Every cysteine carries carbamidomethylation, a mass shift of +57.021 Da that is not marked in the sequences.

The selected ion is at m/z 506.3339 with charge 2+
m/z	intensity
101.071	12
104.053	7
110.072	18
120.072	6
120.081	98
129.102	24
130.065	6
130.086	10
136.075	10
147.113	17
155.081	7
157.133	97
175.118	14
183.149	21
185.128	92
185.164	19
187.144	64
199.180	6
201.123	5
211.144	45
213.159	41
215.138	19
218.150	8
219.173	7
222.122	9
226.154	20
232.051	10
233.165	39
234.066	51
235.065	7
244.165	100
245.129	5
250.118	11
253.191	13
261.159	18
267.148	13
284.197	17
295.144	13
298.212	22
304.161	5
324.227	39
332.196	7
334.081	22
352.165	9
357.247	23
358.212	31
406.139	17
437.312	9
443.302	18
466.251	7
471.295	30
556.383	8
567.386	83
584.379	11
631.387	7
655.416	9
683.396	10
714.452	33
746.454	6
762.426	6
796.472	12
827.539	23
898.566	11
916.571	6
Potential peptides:
1) LALFPLLPK: 0.99
Elemental formula: C52H86N10O10 | Calculated mass: 1010.6528 Da | Mass error: +0.4 ppm | Share of listed intensity explained: 63% | Backbone bonds with an ion: 7 of 8 | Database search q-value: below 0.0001 | Taxon: Homo sapiens | Order taken from the database: P5-L6
Ions assigned:
y1: 147.113
y2: 244.165
y3: 357.247
y5: 567.386
y5 2+: 284.197
y6: 714.452
y7: 827.539
y8: 898.566
b2: 185.128
b3: 298.212
b6: 655.416
y1-H2O: 129.102
y1-NH3: 130.086
y2-H2O: 226.154
a2: 157.133
int PL-CO: 183.149
int PL: 211.144
int LF-CO: 233.165
int FP: 245.129
int LF: 261.159
int PLL: 324.227
int ALF: 332.196
int LFP: 358.212
int LFPL: 471.295
imm(F): 120.081

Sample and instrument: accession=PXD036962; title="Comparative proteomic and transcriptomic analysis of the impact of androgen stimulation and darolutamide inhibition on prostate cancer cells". In terms of species, the sample is from Homo sapiens. For digestion, trypsin was used. Acquired on Q Exactive Plus with HCD.